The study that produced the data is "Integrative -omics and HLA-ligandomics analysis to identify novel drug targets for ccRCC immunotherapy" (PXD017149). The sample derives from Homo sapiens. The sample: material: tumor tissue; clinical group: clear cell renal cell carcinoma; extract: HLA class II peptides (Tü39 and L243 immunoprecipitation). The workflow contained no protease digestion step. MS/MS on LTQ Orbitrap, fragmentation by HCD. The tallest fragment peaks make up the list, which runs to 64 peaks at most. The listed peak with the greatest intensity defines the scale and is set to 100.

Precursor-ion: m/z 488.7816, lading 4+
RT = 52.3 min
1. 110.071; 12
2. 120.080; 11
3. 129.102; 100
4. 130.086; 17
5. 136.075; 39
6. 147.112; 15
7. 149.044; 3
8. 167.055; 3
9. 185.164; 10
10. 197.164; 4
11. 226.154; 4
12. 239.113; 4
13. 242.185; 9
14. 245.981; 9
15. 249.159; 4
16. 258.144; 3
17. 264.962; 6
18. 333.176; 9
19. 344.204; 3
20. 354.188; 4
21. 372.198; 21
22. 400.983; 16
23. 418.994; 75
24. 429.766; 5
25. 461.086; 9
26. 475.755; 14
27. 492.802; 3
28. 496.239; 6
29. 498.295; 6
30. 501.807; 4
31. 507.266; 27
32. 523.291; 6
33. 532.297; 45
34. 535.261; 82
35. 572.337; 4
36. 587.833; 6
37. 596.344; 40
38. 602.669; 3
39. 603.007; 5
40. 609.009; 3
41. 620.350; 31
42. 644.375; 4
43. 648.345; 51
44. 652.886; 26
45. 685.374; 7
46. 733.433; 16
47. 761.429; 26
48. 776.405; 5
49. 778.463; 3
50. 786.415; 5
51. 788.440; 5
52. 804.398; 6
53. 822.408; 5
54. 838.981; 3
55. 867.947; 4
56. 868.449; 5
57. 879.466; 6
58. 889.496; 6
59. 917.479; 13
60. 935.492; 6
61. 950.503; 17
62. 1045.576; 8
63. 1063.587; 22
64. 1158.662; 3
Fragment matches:
m/z 147.11: y1 +K
m/z 333.18: y3 +GE
m/z 496.24: y4 +Y
m/z 879.47: y7 +NRL
m/z 950.50: y8 +A
m/z 475.76: y8++
m/z 1063.59: y9 +L
m/z 532.30: y9++
m/z 596.34: y10++ +K
m/z 652.89: y11++ +L
m/z 372.20: b4
m/z 535.26: b5 +Y
m/z 648.35: b6 +I
m/z 761.43: b7 +L
m/z 501.81: b9++ +KL
m/z 838.98: b15++
m/z 602.67: b16+++ +E
m/z 129.10: y1-H2O
m/z 130.09: y1-NH3
m/z 258.14: y2-H2O
m/z 1045.58: y9-H2O
m/z 523.29: y9-H2O++
m/z 587.83: y10-NH3++
m/z 644.38: y11-NH3++
m/z 889.50: y16-H2O++
m/z 354.19: b4-H2O
m/z 492.80: b9-H2O++
m/z 344.20: a4
m/z 507.27: a5
m/z 620.35: a6
m/z 733.43: a7
m/z 242.19: internal-LK
m/z 136.08: immonium Y
m/z 603.01: b16+++ 13C
Candidates, best first:
* RGASYILKLANRLYGEK, confident
PTMs: none
Elemental formula: C88H146N26O24
Theoretical neutral mass: 1951.1003 Da
Explained intensity: 72%
Cleavages seen: 11 of 16
Protein match: Leukocyte elastase inhibitor (SERPINB1, P30740)
Species: Homo sapiens
Precursor neutral mass: 1951.097 Da
Residues the ladder does not order: R1-S4, N11-L13